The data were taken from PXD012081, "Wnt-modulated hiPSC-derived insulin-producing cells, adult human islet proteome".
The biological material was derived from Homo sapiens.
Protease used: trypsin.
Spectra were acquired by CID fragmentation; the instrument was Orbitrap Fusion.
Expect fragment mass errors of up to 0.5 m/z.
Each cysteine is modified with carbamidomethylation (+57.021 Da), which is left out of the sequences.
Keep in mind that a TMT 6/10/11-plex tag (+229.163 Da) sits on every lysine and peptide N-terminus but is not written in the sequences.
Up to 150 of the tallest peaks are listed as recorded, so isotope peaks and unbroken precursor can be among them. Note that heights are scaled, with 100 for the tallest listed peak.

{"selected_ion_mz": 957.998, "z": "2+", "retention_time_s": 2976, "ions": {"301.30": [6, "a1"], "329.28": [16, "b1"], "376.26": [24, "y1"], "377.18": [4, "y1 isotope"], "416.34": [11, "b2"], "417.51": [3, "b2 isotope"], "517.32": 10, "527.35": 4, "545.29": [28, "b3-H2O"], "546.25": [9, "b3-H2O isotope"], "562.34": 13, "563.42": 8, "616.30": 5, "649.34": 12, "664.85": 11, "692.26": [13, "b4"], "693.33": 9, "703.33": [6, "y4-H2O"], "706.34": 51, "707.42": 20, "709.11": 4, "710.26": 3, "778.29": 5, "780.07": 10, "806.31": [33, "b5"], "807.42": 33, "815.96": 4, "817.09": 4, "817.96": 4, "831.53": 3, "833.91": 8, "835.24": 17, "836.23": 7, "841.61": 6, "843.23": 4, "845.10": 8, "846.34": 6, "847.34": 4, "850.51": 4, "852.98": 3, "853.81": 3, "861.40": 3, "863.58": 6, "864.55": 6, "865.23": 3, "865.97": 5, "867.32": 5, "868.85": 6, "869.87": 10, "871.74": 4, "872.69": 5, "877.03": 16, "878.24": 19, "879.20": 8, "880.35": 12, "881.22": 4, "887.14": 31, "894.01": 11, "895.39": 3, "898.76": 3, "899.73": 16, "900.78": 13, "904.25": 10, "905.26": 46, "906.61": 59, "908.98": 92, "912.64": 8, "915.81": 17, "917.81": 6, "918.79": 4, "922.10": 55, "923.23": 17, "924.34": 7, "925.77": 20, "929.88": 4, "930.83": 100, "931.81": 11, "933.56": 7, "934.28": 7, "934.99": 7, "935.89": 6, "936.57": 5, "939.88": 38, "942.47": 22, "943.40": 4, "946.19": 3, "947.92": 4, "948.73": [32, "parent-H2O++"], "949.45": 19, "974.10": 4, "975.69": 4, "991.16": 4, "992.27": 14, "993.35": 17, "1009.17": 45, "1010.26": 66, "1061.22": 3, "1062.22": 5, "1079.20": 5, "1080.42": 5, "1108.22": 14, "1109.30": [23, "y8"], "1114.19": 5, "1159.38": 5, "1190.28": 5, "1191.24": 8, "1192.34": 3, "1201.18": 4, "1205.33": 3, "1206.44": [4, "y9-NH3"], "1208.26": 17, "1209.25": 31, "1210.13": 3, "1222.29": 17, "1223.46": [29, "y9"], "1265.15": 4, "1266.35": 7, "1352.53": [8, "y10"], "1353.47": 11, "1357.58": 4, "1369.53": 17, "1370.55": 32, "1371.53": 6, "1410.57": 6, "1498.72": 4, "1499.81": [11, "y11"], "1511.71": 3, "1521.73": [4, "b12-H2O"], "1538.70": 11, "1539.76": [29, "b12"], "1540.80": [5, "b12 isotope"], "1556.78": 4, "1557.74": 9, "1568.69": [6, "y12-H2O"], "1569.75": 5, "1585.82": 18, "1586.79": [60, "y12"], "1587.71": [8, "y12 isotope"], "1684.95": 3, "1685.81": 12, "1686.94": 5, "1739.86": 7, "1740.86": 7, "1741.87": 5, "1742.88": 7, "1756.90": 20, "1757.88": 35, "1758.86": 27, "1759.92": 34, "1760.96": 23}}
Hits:
#1 VSFENMTVGEESK (confidence 0.90)
Formula: C77[13C]8H137N17[15N]2O28S
Theoretical neutral mass: 1913.9810 Da
Intensity explained: 18%
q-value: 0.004
Protein match: A-kinase anchor protein 9 (AKAP9, Q99996)
Taxon: Homo sapiens
Residues whose order the peaks leave open: M6-S12